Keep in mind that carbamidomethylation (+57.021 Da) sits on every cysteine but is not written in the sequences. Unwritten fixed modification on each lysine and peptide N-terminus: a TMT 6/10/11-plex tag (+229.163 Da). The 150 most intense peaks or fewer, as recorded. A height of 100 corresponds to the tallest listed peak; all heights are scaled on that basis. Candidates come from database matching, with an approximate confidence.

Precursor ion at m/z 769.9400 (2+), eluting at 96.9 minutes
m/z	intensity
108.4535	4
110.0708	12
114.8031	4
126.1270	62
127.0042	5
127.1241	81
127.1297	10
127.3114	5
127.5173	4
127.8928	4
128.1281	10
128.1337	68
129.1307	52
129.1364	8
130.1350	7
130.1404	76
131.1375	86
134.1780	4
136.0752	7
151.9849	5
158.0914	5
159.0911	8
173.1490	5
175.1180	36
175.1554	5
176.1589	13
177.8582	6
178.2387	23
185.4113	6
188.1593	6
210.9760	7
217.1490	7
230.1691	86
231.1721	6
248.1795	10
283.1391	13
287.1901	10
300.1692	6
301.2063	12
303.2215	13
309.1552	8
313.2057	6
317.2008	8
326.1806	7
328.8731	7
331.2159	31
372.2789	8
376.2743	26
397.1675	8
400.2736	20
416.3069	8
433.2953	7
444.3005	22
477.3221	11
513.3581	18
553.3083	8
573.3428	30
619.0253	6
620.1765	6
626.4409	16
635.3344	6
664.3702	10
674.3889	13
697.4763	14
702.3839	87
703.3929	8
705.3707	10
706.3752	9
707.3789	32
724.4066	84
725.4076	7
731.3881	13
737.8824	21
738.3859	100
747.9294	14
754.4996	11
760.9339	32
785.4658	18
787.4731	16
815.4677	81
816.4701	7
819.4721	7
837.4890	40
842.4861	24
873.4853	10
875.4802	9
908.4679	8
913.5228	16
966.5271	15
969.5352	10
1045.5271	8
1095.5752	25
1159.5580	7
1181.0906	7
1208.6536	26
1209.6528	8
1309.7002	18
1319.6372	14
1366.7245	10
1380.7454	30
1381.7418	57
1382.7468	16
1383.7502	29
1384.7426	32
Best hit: TLEEIPGPGQLR
Confidence in the match: almost certain, 99%
Close rivals: none close
PTMs: only the fixed ones
Formula: C65[13C]4H116N17[15N]O21
Theoretical neutral mass: 1537.8667 Da
Mass error: -0.8 ppm
Backbone bonds with an ion: 7 of 11
Protein: Cytochrome P450 family 27 subfamily A member 1 (CYP27A1, A0ABI7YWZ8)
Neutral mass: 1537.865 Da
Residues whose order the peaks leave open: P6-G7, P8-L11
Interpreted peaks: 175.1180 [y1] | 724.4066 [y7] | 837.4890 [y8] | 966.5271 [y9] | 1095.5752 [y10] | 1208.6536 [y11] | 331.2159 [b1] | 444.3005 [b2] | 573.3428 [b3] | 702.3839 [b4] | 815.4677 [b5] | 969.5352 [b7] | 158.0914 [y1-NH3] | 553.3083 [y5-NH3] | 707.3789 [y7-NH3] | 303.2215 [a1] | 416.3069 [a2] | 674.3889 [a4] | 787.4731 [a5] | 760.9339 [parent-H2O++] | 283.1391 [internal PGQ] | 309.1552 [internal PGPG] | 230.1691 [whole tag] | 126.1270 [tag reporter] | 127.1241 [tag reporter] | 127.1297 [tag reporter] | 128.1281 [tag reporter] | 128.1337 [tag reporter] | 129.1307 [tag reporter] | 129.1364 [tag reporter] | 130.1350 [tag reporter] | 130.1404 [tag reporter] | 131.1375 [tag reporter] | 231.1721 [whole tag isotope] | 703.3929 [b4 isotope] | 725.4076 [y7 isotope] | 816.4701 [b5 isotope] | 1209.6528 [y11 isotope]

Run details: The sample under study is from Felis catus. The sample: material: kidney cortex. The peptides result from digestion with trypsin. Spectra were acquired on Orbitrap Fusion Lumos.